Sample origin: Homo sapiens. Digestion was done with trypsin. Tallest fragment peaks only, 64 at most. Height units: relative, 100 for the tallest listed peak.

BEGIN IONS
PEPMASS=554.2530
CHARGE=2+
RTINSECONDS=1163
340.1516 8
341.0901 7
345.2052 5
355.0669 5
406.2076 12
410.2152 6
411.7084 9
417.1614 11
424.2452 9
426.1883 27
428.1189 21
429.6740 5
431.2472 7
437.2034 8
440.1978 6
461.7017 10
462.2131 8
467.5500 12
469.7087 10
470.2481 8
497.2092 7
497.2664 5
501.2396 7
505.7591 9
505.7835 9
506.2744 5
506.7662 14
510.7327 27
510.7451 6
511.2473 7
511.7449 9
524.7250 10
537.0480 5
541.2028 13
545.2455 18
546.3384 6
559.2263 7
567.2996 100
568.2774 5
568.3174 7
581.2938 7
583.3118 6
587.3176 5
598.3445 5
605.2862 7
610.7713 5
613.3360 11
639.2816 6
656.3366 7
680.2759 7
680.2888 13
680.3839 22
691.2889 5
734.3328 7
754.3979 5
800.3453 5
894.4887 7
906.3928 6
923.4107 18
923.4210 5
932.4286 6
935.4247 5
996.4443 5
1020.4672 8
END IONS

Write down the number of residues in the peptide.
Length: 9 residues.

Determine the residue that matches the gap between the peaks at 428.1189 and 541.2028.
Subtraction gives 113.0839, which matches the residue mass of leucine or isoleucine (L/I) (113.0841).

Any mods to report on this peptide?
Yes, the peptide has phosphorylation on Y3.

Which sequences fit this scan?
1) SPY[Phospho]LPSAHR (99%)

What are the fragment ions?
b3 = 428.1189, y7++ = 462.2131, y4 = 470.2481, y8++ = 510.7327, b4 = 541.2028, prec-H2O++ = 545.2455, y5 = 567.2996, y6 = 680.3839, y7-NH3 = 906.3928, y7 = 923.4107, y8 = 1020.4672

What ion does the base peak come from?
m/z 567.2996 is assigned as y5, that is, the last 5 residues (PSAHR), charge 1+.

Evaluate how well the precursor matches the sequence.
From the calculated m/z, 554.2528, an error of +0.4 ppm follows.

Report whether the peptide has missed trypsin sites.
No site was missed.